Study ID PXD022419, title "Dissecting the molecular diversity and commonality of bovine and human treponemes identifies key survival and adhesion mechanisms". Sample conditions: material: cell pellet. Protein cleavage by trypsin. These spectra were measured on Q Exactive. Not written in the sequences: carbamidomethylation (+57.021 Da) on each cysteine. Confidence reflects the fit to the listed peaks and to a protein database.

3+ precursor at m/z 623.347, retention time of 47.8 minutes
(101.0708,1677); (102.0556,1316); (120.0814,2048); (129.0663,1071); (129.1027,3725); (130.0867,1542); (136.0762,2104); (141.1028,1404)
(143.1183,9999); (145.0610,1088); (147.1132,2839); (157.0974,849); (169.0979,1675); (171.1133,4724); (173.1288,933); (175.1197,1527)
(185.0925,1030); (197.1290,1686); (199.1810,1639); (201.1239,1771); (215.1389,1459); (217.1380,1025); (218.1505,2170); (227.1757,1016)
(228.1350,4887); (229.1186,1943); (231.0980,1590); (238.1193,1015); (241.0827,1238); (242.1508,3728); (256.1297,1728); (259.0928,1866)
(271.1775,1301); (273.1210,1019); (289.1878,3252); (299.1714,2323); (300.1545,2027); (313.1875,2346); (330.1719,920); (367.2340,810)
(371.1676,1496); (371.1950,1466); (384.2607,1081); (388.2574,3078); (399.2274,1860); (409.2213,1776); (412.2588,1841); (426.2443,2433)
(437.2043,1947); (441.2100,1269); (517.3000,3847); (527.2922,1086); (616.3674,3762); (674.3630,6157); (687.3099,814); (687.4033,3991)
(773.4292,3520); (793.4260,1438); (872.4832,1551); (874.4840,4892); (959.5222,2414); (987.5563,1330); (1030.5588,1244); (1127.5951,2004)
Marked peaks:
y1: 147.1132
y2: 218.1505
y3: 289.1878
y4: 388.2574
y5: 517.3000
y6: 616.3674
y7: 687.4033
y9: 872.4832
y10: 959.5222
y11: 1030.5588
y12: 1127.5951
b2: 171.1133
b3: 228.1350
b4: 299.1714
b5: 412.2588
y1-H2O: 129.1027
y1-NH3: 130.0867
y2-NH3: 201.1239
y3-H2O: 271.1775
y8-H2O²⁺: 399.2274
a2: 143.1183
a5: 384.2607
int(GA): 129.0663
int(PA-CO): 141.1028
int(SG): 145.0610
int(VG): 157.0974
int(PA): 169.0979
int(SP): 185.0925
int(LI-CO): 199.1810
int(LI): 227.1757
int(VE): 229.1186
int(SPA-H2O): 238.1193
int(GAL): 242.1508
int(SPA): 256.1297
int(SGQ): 273.1210
int(AVE): 300.1545
int(EVAA): 371.1950
int(PASGQ): 441.2100
immonium Q: 101.0708
immonium E: 102.0556
Top hit: AVGALIESPASGQAVEVAAK
Confidence: 99%
PTMs: none; Calculated monoisotopic mass: 1867.0051 Da; Matched intensity: 66%; Cleavages seen: 15 of 19; Protein match: Asparagine--tRNA ligase (asnS, A0AA87TEW4); Position in protein: 76-95; Order taken from the database: A1-V2, I6-S8, G12-Q13